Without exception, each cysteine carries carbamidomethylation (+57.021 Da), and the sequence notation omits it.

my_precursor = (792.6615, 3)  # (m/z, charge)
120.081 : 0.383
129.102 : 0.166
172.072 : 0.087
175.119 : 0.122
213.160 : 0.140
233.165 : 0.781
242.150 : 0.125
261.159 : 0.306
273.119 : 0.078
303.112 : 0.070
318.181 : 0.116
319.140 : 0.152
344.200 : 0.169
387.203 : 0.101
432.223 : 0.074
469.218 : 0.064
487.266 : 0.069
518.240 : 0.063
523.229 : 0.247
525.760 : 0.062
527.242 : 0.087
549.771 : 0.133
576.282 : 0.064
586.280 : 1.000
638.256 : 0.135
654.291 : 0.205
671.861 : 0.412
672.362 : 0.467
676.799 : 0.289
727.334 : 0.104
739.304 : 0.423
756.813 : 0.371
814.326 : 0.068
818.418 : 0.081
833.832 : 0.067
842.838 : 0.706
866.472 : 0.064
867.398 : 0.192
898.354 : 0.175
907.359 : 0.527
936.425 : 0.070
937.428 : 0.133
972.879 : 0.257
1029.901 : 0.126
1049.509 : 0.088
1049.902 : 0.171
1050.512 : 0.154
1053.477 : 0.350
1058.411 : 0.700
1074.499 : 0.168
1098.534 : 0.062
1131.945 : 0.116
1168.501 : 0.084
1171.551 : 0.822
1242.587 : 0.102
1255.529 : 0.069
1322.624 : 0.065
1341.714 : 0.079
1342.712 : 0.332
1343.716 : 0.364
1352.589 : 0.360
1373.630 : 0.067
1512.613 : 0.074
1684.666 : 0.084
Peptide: LFGNMEGDCPSDWKTDSTCR
Posterior probability: 99%
PTMs: only the fixed ones
Calculated mass: 2374.9617 Da
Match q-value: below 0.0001
From protein: Transferrin receptor protein 1 (TFRC, P02786)
Protein positions: 345-364
Protein's organism: Homo sapiens
Precursor neutral mass: 2374.963 Da
Fragment annotation:
- 120.081: imm F
- 172.072: int GN
- 175.119: y1
- 233.165: a2
- 261.159: b2
- 303.112: int GNM
- 318.181: b3
- 319.140: int FGN
- 432.223: b4
- 518.240: y8-H2O 2+
- 523.229: y4
- 527.242: y8 2+
- 638.256: y5
- 676.799: y11 2+
- 739.304: y6
- 756.813: y12 2+
- 814.326: y13 2+
- 833.832: y14-H2O 2+
- 842.838: y14 2+
- 867.398: y7
- 898.354: y15-H2O 2+
- 907.359: y15 2+
- 972.879: y16 2+
- 1029.901: y17 2+
- 1049.902: y18-NH3 2+
- 1053.477: y8
- 1058.411: y18 2+
- 1131.945: y19 2+
- 1168.501: y9
- 1255.529: y10
- 1352.589: y11
- 1512.613: y12
- 1684.666: y14

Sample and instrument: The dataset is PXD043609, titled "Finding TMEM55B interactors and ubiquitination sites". The sample analysed here came from Homo sapiens. Sample details: strain: U2OS; material: cells; genotype: overexpression of TMEM55B-GFP; extract: GFP immunoprecipitation, gel bands. The proteins had been digested by trypsin. Fragment spectra were generated by HCD and measured on Orbitrap Fusion Lumos.